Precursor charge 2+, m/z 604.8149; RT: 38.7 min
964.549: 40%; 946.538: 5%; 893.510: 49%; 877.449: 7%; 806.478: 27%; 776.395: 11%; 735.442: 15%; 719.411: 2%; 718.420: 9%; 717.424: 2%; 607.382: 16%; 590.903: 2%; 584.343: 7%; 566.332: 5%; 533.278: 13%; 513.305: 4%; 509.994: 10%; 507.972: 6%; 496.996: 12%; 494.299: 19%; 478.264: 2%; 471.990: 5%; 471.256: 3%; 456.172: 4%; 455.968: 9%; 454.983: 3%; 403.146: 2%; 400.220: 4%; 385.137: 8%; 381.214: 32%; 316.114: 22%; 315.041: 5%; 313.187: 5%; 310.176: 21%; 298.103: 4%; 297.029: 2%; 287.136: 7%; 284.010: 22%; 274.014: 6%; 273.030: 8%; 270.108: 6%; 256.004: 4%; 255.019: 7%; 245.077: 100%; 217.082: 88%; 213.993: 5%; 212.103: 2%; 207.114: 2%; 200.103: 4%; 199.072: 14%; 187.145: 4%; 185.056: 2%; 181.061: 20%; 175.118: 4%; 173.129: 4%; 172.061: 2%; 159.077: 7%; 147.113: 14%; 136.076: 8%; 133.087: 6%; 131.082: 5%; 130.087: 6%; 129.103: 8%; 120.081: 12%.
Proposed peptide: DEASAQLLAYK
Match confidence: 99%
Modified residues: none
Formula: C53H85N13O19
Mass error: +5.6 ppm
Share of listed intensity explained: 69%
Bond coverage: 9 of 10
Species: Homo sapiens
Neutral mass: 1207.615 Da
Residues the ladder does not order: D1-E2
Fragment ions:
964.549: 40% = y9; 946.538: 5% = y9-H2O; 893.510: 49% = y8; 877.449: 7% = ?; 806.478: 27% = y7; 776.395: 11% = ?; 735.442: 15% = y6; 719.411: 2% = ?; 718.420: 9% = y6-NH3; 717.424: 2% = ?; 607.382: 16% = y5; 590.903: 2% = ?; 584.343: 7% = ?; 566.332: 5% = ?; 533.278: 13% = ?; 513.305: 4% = ?; 509.994: 10% = ?; 507.972: 6% = ?; 496.996: 12% = ?; 494.299: 19% = y4; 478.264: 2% = ?; 471.990: 5% = ?; 471.256: 3% = ?; 456.172: 4% = b5-H2O; 455.968: 9% = ?; 454.983: 3% = ?; 403.146: 2% = b4; 400.220: 4% = SAQL internal; 385.137: 8% = b4-H2O; 381.214: 32% = y3; 316.114: 22% = b3; 315.041: 5% = ?; 313.187: 5% = AQL internal; 310.176: 21% = y2; 298.103: 4% = b3-H2O; 297.029: 2% = ?; 287.136: 7% = SAQ internal; 284.010: 22% = ?; 274.014: 6% = ?; 273.030: 8% = ?; 270.108: 6% = ?; 256.004: 4% = ?; 255.019: 7% = ?; 245.077: 100% = b2; 217.082: 88% = a2; 213.993: 5% = ?; 212.103: 2% = ?; 207.114: 2% = ?; 200.103: 4% = AQ internal; 199.072: 14% = ?; 187.145: 4% = ?; 185.056: 2% = ?; 181.061: 20% = ?; 175.118: 4% = ?; 173.129: 4% = ?; 172.061: 2% = ?; 159.077: 7% = AS internal; 147.113: 14% = y1; 136.076: 8% = immonium Y; 133.087: 6% = ?; 131.082: 5% = AS-CO internal; 130.087: 6% = y1-NH3; 129.103: 8% = y1-H2O; 120.081: 12% = ?.

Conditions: Taxonomy: Homo sapiens. Acquired with HCD fragmentation.